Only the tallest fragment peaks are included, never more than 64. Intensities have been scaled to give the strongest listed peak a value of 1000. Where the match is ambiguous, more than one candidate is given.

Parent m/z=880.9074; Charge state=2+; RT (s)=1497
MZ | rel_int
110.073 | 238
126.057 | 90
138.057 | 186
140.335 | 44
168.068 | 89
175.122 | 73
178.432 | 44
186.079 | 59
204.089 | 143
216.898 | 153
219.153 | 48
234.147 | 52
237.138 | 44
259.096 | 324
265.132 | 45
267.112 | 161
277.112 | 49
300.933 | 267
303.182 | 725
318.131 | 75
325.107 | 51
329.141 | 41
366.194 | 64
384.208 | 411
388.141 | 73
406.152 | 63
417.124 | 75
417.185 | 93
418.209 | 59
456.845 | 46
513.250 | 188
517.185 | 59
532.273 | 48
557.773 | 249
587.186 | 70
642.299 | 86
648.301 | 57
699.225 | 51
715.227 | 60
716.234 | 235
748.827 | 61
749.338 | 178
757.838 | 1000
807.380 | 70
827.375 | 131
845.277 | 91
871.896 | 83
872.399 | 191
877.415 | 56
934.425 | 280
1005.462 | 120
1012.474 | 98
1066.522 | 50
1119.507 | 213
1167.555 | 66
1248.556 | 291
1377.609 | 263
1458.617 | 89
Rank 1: FVHEENAGQTTEDQR, 0.99
PTMs: none
Molecular formula: C72H109N23O29
Calculated monoisotopic mass: 1759.7762 Da
Precursor mass error: +13.7 ppm
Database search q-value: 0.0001
Observed mass: 1759.800 Da
Order not shown by the fragments: T11-E12
Assignments: {"110.073": "imm. H", "175.122": "y1", "219.153": "a2", "237.138": "int. VH", "259.096": "int. EE", "267.112": "int. HE", "303.182": "y2", "366.194": "b3-18", "384.208": "b3", "418.209": "y3", "513.250": "b4", "642.299": "b5", "648.301": "y5", "748.827": "y13-18^2", "749.338": "y6", "757.838": "y13^2", "807.380": "y14^2", "827.375": "b7", "871.896": "parent-18^2", "872.399": "parent-17^2", "877.415": "y7", "934.425": "y8", "1005.462": "y9", "1012.474": "b9", "1119.507": "y10", "1248.556": "y11", "1377.609": "y12", "1458.617": "b13"}

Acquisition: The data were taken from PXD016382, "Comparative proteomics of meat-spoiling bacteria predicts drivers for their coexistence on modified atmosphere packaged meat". Recorded for this sample: material: bacterial cells; medium: meat simulation medium; time: exponential growth phase. Protease: trypsin. Which instrument and fragmentation? Q Exactive HF-X and HCD.